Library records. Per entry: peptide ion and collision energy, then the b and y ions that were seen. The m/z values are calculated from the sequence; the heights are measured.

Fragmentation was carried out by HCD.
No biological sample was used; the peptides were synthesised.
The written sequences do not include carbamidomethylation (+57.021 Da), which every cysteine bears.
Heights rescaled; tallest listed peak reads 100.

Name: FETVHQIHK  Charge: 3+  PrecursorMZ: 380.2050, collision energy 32
147.113 89 y1
277.118 30 b2
284.172 69 y2
331.690 100 y5^2
378.166 9 b3
381.224 25 y6^2
397.256 34 y3
431.748 24 y7^2
496.270 14 y8^2
525.314 27 y4
662.373 73 y5
761.442 10 y6

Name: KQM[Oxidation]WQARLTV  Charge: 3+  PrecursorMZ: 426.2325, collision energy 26
118.086 20 y1
202.602 2 b3^2
219.134 7 y2
257.161 3 b2
295.641 13 b4^2
359.671 3 b5^2
404.196 18 b3
473.240 14 b7^2
488.319 15 y4
529.782 16 b8^2
559.356 100 y5
580.306 40 b9^2
590.276 13 b4
687.415 22 y6
718.334 2 b5
873.494 1 y7

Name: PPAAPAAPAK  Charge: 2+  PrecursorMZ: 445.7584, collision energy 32
147.113 32 y1
195.113 9 b2
218.150 10 y2
266.150 13 b3
277.668 7 y6^2
315.203 67 y3
337.187 42 b4
386.240 13 y4
397.232 100 y9^2
434.240 4 b5
457.277 6 y5
505.277 18 b6
554.330 74 y6
576.314 73 b7
625.367 42 y7
673.367 2 b8
696.404 44 y8
744.404 14 b9
793.457 71 y9

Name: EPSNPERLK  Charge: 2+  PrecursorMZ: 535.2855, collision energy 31
147.113 9 y1
227.103 4 b2
260.197 5 y2
321.700 10 y5^2
378.722 6 y6^2
416.298 11 y3
422.238 8 y7^2
428.178 2 b4
470.764 25 y8^2
545.341 6 y4
642.393 100 y5
756.436 11 y6
843.468 18 y7
923.458 4 b8